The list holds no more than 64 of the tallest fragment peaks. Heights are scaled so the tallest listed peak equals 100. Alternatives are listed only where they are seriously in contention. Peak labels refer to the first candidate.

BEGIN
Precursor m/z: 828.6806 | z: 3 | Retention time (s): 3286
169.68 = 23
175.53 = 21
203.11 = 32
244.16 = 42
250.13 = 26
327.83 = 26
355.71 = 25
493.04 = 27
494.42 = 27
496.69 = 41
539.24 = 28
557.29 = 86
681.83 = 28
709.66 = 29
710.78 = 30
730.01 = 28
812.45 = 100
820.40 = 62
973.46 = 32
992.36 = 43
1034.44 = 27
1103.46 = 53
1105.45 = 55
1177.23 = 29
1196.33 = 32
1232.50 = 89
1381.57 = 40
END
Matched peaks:
m/z 244.16: y2 +PK
m/z 557.29: y5 +PSE
m/z 1103.46: y10
m/z 1232.50: y11 +E
m/z 992.36: b8
m/z 496.69: b8^2+
m/z 1105.45: b9 +I
m/z 1381.57: b11 +FE
Likeliest peptide: [Carbamidomethyl]-DSAQRDDM[Oxidation]IFEDC[Carbamidomethyl]GDVPSEPK (very weak) / DSAQRD[Carbamidomethyl]DM[Oxidation]IFEDC[Carbamidomethyl]GDVPSEPK (very weak) / DSAQRDD[Carbamidomethyl]M[Oxidation]IFEDC[Carbamidomethyl]GDVPSEPK (very weak) / D[Carbamidomethyl]SAQRDDM[Oxidation]IFEDC[Carbamidomethyl]GDVPSEPK (very weak)
Measured neutral mass: 2483.020 Da

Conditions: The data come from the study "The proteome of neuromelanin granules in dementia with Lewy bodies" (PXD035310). The sample under study is from Homo sapiens. Exploratory study of the proteome of neuromelanin granules and the surrounding substantia nigra tissue, isolated by laser microdissection from post-mortem brains of dementia with Lewy bodies cases and healthy controls. Global label-free data-dependent proteomics was validated by targeted parallel reaction monitoring. Proteolysis: trypsin. Precursors were fragmented using HCD; instrument: Orbitrap Fusion Lumos.